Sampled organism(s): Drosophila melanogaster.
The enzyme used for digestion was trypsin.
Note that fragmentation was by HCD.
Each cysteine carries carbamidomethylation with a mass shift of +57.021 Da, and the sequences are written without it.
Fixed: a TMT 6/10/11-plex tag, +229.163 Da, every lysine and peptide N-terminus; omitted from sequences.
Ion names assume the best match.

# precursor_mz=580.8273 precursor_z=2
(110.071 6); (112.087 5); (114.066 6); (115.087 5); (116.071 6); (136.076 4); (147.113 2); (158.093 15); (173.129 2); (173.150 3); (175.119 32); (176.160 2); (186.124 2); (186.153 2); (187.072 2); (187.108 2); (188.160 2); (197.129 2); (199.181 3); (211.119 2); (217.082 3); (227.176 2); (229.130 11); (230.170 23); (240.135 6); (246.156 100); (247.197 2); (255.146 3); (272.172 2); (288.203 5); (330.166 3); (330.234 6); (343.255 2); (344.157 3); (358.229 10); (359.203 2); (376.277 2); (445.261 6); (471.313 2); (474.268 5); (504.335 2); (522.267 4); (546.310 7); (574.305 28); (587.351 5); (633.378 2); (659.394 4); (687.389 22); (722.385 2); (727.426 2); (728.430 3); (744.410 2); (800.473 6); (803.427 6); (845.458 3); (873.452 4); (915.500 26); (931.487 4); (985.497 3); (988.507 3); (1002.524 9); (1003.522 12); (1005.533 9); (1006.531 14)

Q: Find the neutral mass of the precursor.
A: 1159.640 Da, which is the difference m/z − 1.00728 multiplied by 2.

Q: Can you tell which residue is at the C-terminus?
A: Arginine, written R.

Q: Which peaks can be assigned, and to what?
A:
  112.087 imm(R-NH3)
  158.093 y1-NH3
  175.119 y1
  187.072 int(DA)
  199.181 int(LL-CO)
  217.082 int(SE)
  227.176 int(LL)
  229.130 y2-NH3
  230.170 tag ion
  246.156 y2
  330.166 int(SEL)
  330.234 a1
  344.157 y3-NH3
  358.229 b1
  445.261 b2
  474.268 y4
  546.310 a3
  574.305 b3
  587.351 y5
  659.394 a4
  687.389 b4
  800.473 b5
  803.427 y7
  915.500 b6

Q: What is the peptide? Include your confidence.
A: QSELLDAR
Confidence: firm, 99%

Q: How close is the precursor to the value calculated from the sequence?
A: Calculated m/z: 580.8273; error: 0.0 ppm.

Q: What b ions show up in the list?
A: b1, b2, b3, b4, b5 and b6.

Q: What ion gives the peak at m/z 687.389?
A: Ion b4 is the peak at m/z 687.389: the first 4 residues (QSEL), charge 1+.